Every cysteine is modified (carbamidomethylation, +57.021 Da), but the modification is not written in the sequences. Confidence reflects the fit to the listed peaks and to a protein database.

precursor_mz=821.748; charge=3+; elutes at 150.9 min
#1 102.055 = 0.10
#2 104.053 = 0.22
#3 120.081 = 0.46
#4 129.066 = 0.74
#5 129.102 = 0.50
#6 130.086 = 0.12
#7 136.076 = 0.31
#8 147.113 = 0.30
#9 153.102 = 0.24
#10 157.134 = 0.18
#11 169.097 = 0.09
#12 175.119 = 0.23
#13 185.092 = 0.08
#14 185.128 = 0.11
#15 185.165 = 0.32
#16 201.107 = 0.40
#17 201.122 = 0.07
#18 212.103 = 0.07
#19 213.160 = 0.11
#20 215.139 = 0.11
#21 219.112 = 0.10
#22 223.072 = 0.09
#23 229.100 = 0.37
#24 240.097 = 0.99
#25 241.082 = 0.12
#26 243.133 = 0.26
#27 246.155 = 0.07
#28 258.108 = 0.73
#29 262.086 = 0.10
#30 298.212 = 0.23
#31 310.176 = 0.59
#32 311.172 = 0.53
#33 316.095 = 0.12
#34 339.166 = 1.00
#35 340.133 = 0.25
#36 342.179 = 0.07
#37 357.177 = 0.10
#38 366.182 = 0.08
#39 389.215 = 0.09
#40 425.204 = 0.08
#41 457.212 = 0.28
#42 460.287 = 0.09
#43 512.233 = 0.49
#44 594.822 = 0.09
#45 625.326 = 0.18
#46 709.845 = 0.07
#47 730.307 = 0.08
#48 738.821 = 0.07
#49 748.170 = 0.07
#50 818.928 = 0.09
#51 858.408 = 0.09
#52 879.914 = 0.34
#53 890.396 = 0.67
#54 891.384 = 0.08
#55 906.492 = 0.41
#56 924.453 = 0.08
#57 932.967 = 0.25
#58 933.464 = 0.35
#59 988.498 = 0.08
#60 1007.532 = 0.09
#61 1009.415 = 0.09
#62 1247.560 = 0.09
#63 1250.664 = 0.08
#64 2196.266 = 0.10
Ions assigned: 147.113 y1 | 310.176 y2 | 425.204 y3 | 512.233 y4 | 625.326 y5 | 906.492 y8 | 1007.532 y9 | 1250.664 y11 | 818.928 y15++ | 932.967 y17++ | 258.108 b2 | 357.177 b3 | 129.102 y1-H2O | 130.086 y1-NH3 | 924.453 y17-NH3++ | 988.498 y18-H2O++ | 240.097 b2-H2O | 241.082 b2-NH3 | 339.166 b3-H2O | 102.055 a1 | 157.134 int(AL-CO) | 169.097 int(PA) | 185.128 int(AL) | 185.165 int(VL-CO) | 201.107 int(PM-CO) | 201.122 int(IS) | 213.160 int(VL) | 215.139 int(LE-CO) | 229.100 int(PM) | 243.133 int(LE) | 298.212 int(ALI) | 457.212 int(PMLN[Deamidated]) | 104.053 imm M | 136.076 imm Y | 933.464 y17++ 13C
First choice: EQVLEPMLN[Deamidated]GTDKTPALISDYK
Confidence in the match: firm, 99%
Alternatives: none found
Modifications: deamidation on N9; Elemental formula: C108H175N25O38S; Theoretical neutral mass: 2462.2251 Da; Explained intensity: 65%; Protein match: DNA topoisomerase 2-beta (TOP2B, Q02880); Location: 958-979

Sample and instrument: The sample is from Homo sapiens. Recorded for this sample: material: fibroblast cells; treatment: interleukin 1-beta; extract: nuclear protein fraction; method: data-dependent LC-MS/MS, Q Exactive, label-free. Cleavage enzyme: trypsin. Fragmentation technique: HCD.